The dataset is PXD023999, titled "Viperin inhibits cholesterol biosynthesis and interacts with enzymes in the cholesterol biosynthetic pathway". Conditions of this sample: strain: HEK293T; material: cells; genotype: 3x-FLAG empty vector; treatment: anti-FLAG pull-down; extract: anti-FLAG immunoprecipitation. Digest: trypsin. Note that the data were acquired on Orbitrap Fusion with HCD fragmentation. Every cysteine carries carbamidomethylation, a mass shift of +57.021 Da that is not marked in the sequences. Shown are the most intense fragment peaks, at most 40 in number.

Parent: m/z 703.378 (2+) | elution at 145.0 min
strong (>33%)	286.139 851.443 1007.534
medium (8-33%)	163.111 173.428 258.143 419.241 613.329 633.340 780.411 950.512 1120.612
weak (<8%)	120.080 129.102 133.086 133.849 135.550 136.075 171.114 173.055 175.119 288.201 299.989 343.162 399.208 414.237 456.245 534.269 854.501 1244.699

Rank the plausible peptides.
* DGLIGVAFVDMLR: 0.99

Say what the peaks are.
immonium F 120.080
GL internal 171.114
b2 173.055
y1 175.119
a3 258.143
b3 286.139
y2 288.201
y3 419.241
b5 456.245
y4 534.269
y5 633.340
y6 780.411
y7 851.443
y8 950.512
y9 1007.534
y10 1120.612

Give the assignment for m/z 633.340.
m/z 633.340 = y5; the last 5 residues (VDMLR), charge 1+.

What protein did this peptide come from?
ATP-citrate synthase (ACLY, P53396), residues 1026 to 1038.

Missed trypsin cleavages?
Missed sites: 0.